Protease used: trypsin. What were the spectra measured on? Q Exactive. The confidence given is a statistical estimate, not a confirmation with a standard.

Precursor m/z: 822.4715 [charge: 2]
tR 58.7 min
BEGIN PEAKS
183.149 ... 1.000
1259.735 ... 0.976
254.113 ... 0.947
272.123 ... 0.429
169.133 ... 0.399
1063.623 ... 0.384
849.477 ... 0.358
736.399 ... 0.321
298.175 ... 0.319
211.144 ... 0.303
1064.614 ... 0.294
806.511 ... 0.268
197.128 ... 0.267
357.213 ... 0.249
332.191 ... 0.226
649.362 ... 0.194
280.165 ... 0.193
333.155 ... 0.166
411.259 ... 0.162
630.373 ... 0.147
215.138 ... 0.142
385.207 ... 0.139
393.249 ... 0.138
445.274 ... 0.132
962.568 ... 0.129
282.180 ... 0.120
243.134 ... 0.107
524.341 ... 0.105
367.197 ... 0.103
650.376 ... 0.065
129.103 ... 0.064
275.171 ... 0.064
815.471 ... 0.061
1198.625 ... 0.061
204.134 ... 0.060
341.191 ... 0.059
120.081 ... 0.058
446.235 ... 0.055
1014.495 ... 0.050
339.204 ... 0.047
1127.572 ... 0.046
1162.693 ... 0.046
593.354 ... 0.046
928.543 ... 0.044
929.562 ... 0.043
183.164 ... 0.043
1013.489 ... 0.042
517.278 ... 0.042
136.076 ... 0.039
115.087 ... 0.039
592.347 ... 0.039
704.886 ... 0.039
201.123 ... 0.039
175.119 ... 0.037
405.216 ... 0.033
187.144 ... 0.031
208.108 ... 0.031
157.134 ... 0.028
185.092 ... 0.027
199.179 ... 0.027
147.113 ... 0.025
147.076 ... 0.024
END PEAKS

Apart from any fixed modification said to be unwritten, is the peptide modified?
No modification to report.

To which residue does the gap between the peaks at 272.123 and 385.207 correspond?
gap=113.084; residue=leucine or isoleucine (L/I); residue mass=113.084

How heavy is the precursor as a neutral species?
1642.928 Da, from (m/z − 1.00728) × 2.

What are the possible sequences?
SSPIPVTILSGFLGAGK
Est. probability: 0.99
Runners-up: none in contention

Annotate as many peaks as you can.
147.113 -> y1, 204.134 -> y2, 275.171 -> y3, 332.191 -> y4, 445.274 -> y5, 592.347 -> y6, 649.362 -> y7, 736.399 -> y8, 849.477 -> y9, 962.568 -> y10, 1063.623 -> y11, 1162.693 -> y12, 1259.735 -> y13, 630.373 -> y13++, 272.123 -> b3, 385.207 -> b4, 129.103 -> y1-H2O, 254.113 -> b3-H2O, 367.197 -> b4-H2O, 147.076 -> a2, 357.213 -> a4, 169.133 -> internal-PV-CO, 183.149 -> internal-PI-CO, 185.092 -> internal-SP, 187.144 -> internal-TI-CO, 197.128 -> internal-PV, 201.123 -> internal-VT, 211.144 -> internal-PI, 215.138 -> internal-TI, 280.165 -> internal-SPI-H2O, 298.175 -> internal-SPI, 405.216 -> internal-LSGF, 411.259 -> internal-IPVT, 524.341 -> internal-PVTIL, 120.081 -> immonium F

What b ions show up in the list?
b3 and b4.